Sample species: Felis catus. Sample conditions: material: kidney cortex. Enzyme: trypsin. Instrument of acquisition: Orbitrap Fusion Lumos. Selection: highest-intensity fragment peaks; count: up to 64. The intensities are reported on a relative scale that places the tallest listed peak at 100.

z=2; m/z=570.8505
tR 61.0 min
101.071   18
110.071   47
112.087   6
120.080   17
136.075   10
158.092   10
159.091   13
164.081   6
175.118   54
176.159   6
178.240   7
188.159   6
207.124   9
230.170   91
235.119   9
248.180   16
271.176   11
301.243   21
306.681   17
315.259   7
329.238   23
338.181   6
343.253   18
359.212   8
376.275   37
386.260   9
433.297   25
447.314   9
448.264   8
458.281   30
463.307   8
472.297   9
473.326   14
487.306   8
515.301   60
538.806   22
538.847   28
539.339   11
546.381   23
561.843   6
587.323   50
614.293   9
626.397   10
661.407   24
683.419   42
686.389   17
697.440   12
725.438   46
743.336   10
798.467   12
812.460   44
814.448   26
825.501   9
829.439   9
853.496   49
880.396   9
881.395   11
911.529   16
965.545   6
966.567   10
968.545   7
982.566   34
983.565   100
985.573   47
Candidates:
* (tmt)-VEGPLQIR, almost certain, 99%
Chemical formula: C48[13C]4H90N13[15N]O14; Calculated monoisotopic mass: 1139.6865 Da; Intensity explained: 41%; Protein: ATP binding cassette subfamily D member 1 (ABCD1, A0ABI7VXG5); Taxon: Felis catus; Order not shown by the fragments: P4-L5
Ion assignments:
m/z 230.170: whole tag
m/z 515.301: b3
m/z 175.118: y1
m/z 853.496: b6
m/z 725.438: b5
m/z 812.460: y7
m/z 683.419: y6
m/z 458.281: b2
m/z 329.238: b1
m/z 301.243: a1
m/z 101.071: imm. Q
m/z 697.440: a5
m/z 271.176: y2-NH3
m/z 626.397: y5
m/z 158.092: y1-NH3
m/z 825.501: a6
m/z 487.306: a3
m/z 561.843: precursor-H2O²⁺
m/z 112.087: imm. R-NH3